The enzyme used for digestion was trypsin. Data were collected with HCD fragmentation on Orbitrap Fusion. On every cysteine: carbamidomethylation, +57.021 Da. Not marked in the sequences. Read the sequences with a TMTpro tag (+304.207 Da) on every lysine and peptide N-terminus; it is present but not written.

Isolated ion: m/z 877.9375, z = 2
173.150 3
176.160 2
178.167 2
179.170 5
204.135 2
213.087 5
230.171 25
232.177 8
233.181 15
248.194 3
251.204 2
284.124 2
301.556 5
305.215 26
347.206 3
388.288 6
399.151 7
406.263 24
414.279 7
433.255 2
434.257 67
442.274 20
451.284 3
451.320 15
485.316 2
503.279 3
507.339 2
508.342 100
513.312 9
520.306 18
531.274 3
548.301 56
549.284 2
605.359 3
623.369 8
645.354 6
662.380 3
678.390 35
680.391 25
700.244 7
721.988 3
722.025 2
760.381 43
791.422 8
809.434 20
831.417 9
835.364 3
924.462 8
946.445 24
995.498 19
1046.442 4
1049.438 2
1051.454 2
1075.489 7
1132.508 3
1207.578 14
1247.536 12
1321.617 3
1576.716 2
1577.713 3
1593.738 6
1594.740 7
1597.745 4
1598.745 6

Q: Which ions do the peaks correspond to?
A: 451.320 y1+, 508.342 y2+, 623.369 y3+, 680.391 y4+, 809.434 y5+, 924.462 y6+, 995.498 y7+, 1207.578 y9+, 1321.617 y10+, 434.257 b1+, 548.301 b2+, 645.354 b3+, 760.381 b4+, 831.417 b5+, 946.445 b6+, 1075.489 b7+, 1132.508 b8+, 1247.536 b9+, 605.359 y3-H2O+, 662.380 y4-H2O+, 791.422 y5-H2O+, 531.274 b2-NH3+, 406.263 a1+, 520.306 a2+, 213.087 internal PD, 284.124 internal PDA, 399.151 internal PDAD, 305.215 cleaved tag

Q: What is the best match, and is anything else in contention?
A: ENPDADEGDGK - high

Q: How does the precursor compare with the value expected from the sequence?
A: Expected m/z 877.9381; deviation -0.6 ppm.

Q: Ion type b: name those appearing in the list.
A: b1, b2, b3, b4, b5, b6, b7, b8 and b9.

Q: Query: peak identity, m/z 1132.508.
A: Identity of m/z 1132.508: b8+ - the first 8 residues (ENPDADEG), charge 1+.

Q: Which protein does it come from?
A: Signal-induced proliferation-associated 1-like protein 2 (Sipa1l2, Q5JCS6), residues 392 to 402; the same sequence is also encoded elsewhere (other genes: 1).